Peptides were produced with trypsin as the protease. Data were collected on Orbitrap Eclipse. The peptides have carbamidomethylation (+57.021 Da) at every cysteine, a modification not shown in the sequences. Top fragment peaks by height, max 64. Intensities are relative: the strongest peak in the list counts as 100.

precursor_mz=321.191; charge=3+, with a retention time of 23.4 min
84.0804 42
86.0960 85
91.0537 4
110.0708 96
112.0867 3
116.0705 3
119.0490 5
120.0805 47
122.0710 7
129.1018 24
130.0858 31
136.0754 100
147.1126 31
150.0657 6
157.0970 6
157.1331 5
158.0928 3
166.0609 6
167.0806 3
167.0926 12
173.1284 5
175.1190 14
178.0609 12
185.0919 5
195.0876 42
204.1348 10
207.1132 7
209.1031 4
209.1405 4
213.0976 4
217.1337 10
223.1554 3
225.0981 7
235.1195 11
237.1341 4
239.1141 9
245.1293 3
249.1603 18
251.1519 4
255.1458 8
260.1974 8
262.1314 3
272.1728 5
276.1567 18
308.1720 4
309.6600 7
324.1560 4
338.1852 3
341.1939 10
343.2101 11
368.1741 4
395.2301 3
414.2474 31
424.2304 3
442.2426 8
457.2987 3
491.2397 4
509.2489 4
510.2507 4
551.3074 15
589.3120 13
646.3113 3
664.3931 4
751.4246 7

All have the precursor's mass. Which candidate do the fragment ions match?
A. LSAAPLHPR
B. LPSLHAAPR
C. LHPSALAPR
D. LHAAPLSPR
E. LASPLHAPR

LPSLHAAPR (B). Matched b and y ions per candidate: 2 for A, 8 for B, 4 for C, 3 for D and 3 for E.

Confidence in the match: high, 99%
Ions assigned:
* 86.0960 = imm. L/I
* 110.0708 = imm. H
* 112.0867 = imm. R-NH3
* 158.0928 = y1-NH3
* 175.1190 = y1
* 255.1458 = y2-NH3
* 272.1728 = y2
* 276.1567 = y5^2
* 338.1852 = int(SLH)
* 343.2101 = y3
* 414.2474 = y4
* 551.3074 = y5
* 664.3931 = y6
* 751.4246 = y7